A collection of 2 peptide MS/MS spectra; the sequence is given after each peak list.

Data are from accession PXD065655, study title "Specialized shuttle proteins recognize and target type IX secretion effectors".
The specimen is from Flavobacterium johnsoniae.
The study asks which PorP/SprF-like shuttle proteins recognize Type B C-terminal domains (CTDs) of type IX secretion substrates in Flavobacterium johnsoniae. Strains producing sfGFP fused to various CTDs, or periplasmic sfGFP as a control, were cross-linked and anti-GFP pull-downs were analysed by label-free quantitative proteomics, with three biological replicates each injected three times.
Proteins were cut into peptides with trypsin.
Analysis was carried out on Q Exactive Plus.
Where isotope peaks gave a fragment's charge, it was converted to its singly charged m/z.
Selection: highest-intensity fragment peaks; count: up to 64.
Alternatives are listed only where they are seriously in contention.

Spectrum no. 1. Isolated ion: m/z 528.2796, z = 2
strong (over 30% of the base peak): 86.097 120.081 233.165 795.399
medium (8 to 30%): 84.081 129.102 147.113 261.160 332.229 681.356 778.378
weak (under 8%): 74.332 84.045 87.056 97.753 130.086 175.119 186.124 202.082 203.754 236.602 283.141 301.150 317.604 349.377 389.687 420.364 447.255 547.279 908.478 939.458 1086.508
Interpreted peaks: {"147.11": "y1", "332.23": "y3", "447.26": "y4", "681.36": "y6", "795.40": "y7", "908.48": "y8", "261.16": "b2", "129.10": "y1-H2O", "130.09": "y1-NH3", "778.38": "y7-NH3", "389.69": "y7-NH3++", "233.17": "a2", "186.12": "internal GK", "202.08": "internal NS", "301.15": "internal DGK", "84.08": "imm(K-NH3)", "86.10": "imm(L/I)", "87.06": "imm(N)", "120.08": "imm(F)"}
Sequence: FINSFDGKK (confidence 95%)
Calculated monoisotopic mass: 1054.5447 Da

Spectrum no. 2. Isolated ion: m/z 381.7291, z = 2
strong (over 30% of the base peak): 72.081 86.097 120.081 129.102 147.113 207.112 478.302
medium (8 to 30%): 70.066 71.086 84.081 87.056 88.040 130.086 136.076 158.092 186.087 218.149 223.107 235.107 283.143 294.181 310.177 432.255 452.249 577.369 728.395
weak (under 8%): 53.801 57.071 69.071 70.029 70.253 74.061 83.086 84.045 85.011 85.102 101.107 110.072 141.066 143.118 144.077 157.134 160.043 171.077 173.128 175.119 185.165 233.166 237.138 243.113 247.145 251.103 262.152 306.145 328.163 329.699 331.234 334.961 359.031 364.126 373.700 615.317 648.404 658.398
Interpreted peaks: {"147.11": "y1", "218.15": "y2", "331.23": "y3", "478.30": "y4", "577.37": "y5", "648.40": "y6", "186.09": "b2", "129.10": "y1-H2O", "130.09": "y1-NH3", "87.06": "a1", "158.09": "a2", "247.15": "internal VF", "72.08": "imm(V)", "84.08": "imm(K-NH3)", "86.10": "imm(L/I)", "101.11": "imm(K)", "120.08": "imm(F)"}
Sequence: NAVFIAK (confidence 95%)
Calculated monoisotopic mass: 761.4436 Da
Protein match: PKD-like domain-containing protein (SAMN05444388_101533, A0A1M5GRZ9)